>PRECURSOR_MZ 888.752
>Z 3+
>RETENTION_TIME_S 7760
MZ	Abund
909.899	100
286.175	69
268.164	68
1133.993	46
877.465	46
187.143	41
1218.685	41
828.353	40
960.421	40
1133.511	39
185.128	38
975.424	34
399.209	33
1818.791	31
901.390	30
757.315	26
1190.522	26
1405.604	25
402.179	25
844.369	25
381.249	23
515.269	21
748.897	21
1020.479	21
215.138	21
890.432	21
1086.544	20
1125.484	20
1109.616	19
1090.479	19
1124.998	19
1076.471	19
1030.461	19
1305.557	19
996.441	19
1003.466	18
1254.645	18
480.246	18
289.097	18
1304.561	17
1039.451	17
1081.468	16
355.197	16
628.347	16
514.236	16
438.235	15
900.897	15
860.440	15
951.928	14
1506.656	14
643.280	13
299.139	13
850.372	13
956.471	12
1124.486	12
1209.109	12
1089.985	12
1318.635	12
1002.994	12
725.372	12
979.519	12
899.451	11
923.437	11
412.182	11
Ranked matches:
1. AITISTSATPTNTTNNTFANEDSHR (firm)
Molecular formula: C109H174N34O44
Calculated mass: 2663.2423 Da
Explained intensity: 59%
From protein: Zinc finger CCCH domain-containing protein 13 (ZC3H13, Q5T200)
Protein positions: 1134-1158
Measured neutral mass: 2663.234 Da
Order not shown by the fragments: A1-I2, S7-A8, P10-N12, S23-R25
Labelled peaks: 185.13 is b2; 187.14 is internal IT-CO; 215.14 is internal IT; 268.16 is b3-H2O; 286.18 is b3; 381.25 is b4-H2O; 399.21 is y3; 514.24 is y4; 643.28 is y5; 757.32 is y6; 828.35 is y7; 900.90 is y16-H2O++; 901.39 is y16-NH3++; 909.90 is y16++; 960.42 is y17++; 975.42 is y8; 1030.46 is y19-H2O++; 1039.45 is y19++; 1076.47 is y9; 1081.47 is y20-NH3++; 1089.99 is y20++; 1090.48 is y20++ isotope; 1124.49 is y21-H2O++; 1125.00 is y21-NH3++; 1133.51 is y21++; 1190.52 is y10; 1304.56 is y11; 1305.56 is y11 isotope; 1405.60 is y12; 1506.66 is y13; 1818.79 is y16

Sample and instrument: The biological material was derived from Homo sapiens. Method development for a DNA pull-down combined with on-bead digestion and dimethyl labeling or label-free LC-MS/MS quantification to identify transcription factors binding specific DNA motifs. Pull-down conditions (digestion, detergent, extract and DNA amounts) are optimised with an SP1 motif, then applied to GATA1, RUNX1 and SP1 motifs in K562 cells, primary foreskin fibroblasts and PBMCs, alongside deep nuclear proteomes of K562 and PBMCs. Sample conditions: strain: K562; treatment: none (nuclear proteome); extract: nuclear extract, FASP digest; method: label-free, SAX fractionation; fraction: SAX pH 11. Fragment ions were generated by HCD.